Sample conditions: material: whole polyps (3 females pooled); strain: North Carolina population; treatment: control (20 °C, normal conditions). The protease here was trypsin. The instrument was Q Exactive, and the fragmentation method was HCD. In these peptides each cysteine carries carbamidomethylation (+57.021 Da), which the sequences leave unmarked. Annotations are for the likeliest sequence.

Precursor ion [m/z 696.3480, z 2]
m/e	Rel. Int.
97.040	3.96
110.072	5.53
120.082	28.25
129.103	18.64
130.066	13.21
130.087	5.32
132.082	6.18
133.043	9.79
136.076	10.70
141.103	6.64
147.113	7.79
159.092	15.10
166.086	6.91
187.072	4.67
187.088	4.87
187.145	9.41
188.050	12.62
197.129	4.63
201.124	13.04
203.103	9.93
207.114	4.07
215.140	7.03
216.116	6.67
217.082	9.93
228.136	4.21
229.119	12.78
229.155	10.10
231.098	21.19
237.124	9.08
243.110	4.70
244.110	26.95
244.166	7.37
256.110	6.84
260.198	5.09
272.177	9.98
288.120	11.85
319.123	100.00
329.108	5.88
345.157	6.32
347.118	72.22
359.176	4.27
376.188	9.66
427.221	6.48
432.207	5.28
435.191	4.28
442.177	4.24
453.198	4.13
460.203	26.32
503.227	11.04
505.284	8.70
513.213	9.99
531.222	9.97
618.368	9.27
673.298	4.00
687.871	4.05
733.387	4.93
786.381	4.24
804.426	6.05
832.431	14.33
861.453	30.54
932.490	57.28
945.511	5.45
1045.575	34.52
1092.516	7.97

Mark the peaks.
y1-18 129.103 | y1-17 130.087 | a1 133.043 | y1 147.113 | imm(W) 159.092 | int AD 187.072 | int DI-28 201.124 | int IN 228.136 | int DI 229.119 | y2 260.198 | a2 319.123 | b2-18 329.108 | b2 347.118 | int INM 359.176 | a3 432.207 | b3 460.203 | y4 505.284 | y5 618.368 | y6 733.387 | y7 804.426 | y8 861.453 | y9 932.490 | y10 1045.575

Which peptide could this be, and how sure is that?
CWIAGADINMLK
Conf.: almost certain, 99%
Could also be: n/a

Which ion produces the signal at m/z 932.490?
m/z 932.490 corresponds to y9, i.e. the last 9 residues (AGADINMLK), charge 1+.

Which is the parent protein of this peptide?
enoyl-CoA hydratase (NEMVEDRAFT_v1g189124, A7SF39), residues 105 to 116 (shared; other genes: 1).

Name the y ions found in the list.
y1, y2, y4, y5, y6, y7, y8, y9 and y10.